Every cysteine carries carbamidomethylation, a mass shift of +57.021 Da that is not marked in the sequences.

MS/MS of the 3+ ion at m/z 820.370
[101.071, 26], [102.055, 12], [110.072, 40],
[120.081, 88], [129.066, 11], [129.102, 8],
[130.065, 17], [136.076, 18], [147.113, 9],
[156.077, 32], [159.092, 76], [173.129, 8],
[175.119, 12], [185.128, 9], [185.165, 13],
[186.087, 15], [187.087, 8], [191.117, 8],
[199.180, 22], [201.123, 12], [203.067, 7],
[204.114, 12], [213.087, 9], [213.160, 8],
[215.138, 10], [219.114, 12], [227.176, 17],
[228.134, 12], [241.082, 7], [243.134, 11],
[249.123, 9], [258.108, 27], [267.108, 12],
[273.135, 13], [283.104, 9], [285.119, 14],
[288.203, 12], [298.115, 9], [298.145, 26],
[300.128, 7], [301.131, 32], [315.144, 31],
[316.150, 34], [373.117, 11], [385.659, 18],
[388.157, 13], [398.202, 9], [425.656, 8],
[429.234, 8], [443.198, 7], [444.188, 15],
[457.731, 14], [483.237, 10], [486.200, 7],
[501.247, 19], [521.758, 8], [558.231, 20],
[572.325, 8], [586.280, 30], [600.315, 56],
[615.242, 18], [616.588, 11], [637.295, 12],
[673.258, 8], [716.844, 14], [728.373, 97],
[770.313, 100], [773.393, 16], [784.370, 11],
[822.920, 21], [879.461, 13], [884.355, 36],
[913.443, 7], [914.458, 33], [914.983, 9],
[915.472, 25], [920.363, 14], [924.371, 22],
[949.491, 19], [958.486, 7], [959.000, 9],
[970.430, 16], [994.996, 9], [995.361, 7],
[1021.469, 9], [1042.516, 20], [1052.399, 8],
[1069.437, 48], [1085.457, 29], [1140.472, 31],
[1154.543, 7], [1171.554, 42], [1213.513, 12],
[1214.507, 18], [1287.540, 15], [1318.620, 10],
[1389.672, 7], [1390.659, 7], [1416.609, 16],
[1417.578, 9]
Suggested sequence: HYSLVQWQEFAGQNPDCLEH isolated at M+1, probability 0.90
Mods: only the fixed ones; Calculated mass: 2457.0808 Da; Explained intensity: 68%; Backbone bonds with an ion: 17 of 19; From protein: GMP reductase 2 (GMPR2, Q9P2T1); Protein positions: 79-98; Residues the ladder does not order: H1-Y2, G12-Q13
Identified fragments:
156.077: y1
285.119: y2
398.202: y3
558.231: y4
673.258: y5
770.313: y6
385.659: y6^2
884.355: y7
1069.437: y9
1140.472: y10
1287.540: y11
301.131: b2
388.157: b3
501.247: b4
600.315: b5
728.373: b6
914.458: b7
457.731: b7^2
1042.516: b8
521.758: b8^2
1171.554: b9
586.280: b9^2
1318.620: b10
1389.672: b11
267.108: y2-H2O
1052.399: y9-NH3
970.430: y16-H2O^2
483.237: b4-H2O
273.135: a2
129.066: int AG
173.129: int SL-CO
185.165: int LV-CO
186.087: int GQ
191.117: int FA-CO
201.123: int SL
213.087: int PD
213.160: int LV
215.138: int LE-CO
219.114: int FA
228.134: int VQ
243.134: int LE
258.108: int QE
300.128: int GQN
315.144: int QW
373.117: int PDC
444.188: int WQE
486.200: int PDCL
615.242: int PDCLE
101.071: imm Q
102.055: imm E
110.072: imm H
120.081: imm F
136.076: imm Y
159.092: imm W

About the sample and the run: This sample is of Homo sapiens origin. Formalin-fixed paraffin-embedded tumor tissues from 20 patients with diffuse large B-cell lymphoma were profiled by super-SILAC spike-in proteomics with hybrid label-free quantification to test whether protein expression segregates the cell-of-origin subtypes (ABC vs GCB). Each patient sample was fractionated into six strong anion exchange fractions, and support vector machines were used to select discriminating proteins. The sample: material: formalin-fixed paraffin-embedded tumor tissue; clinical group: diffuse large B-cell lymphoma; mixed: patient tumor and super-SILAC cell line standard; extract: tryptic peptides, strong anion exchange fractionation. Peptides were fragmented with HCD.